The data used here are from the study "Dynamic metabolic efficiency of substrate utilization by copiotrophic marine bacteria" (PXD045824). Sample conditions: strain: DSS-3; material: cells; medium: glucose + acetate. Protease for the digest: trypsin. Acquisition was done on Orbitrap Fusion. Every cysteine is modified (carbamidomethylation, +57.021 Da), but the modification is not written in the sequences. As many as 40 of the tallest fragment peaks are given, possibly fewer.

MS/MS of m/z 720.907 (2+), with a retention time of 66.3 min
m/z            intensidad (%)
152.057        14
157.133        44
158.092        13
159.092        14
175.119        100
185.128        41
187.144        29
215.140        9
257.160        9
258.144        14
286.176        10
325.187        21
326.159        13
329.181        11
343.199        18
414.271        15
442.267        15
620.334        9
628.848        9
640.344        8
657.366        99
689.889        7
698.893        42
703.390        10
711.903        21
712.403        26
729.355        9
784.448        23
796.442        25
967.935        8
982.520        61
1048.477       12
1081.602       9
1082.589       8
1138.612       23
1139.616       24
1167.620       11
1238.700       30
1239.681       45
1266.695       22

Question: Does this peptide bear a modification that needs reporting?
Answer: No, none.

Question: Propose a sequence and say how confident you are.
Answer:
#1 ALTGVWRPAGGTVR (confidence 0.99)

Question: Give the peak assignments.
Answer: a2 (157.13) | y1-NH3 (158.09) | Imm-W (159.09) | y1 (175.12) | b2 (185.13) | internal LT-CO (187.14) | internal LT (215.14) | y2-NH3 (257.16) | internal TGV (258.14) | b3 (286.18) | b4-H2O (325.19) | b4 (343.20) | a5 (414.27) | b5 (442.27) | y12-NH3++ (620.33) | y12++ (628.85) | y7-NH3 (640.34) | y7 (657.37) | precursor-H2O++ (711.90) | precursor-H2O++ iso1 (712.40) | b7 (784.45) | y8-NH3 (796.44) | y9-NH3 (982.52) | y10-NH3 (1081.60) | y11-NH3 (1138.61) | y11-NH3 iso1 (1139.62) | b12 (1167.62) | a13 (1238.70) | b13 (1266.70)

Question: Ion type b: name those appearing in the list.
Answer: b2, b3, b4, b5, b7, b12 and b13.

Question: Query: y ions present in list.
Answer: y1, y7 and y12.

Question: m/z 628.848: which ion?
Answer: The m/z 628.848 peak is y12++, meaning the last 12 residues (TGVWRPAGGTVR), charge 2+.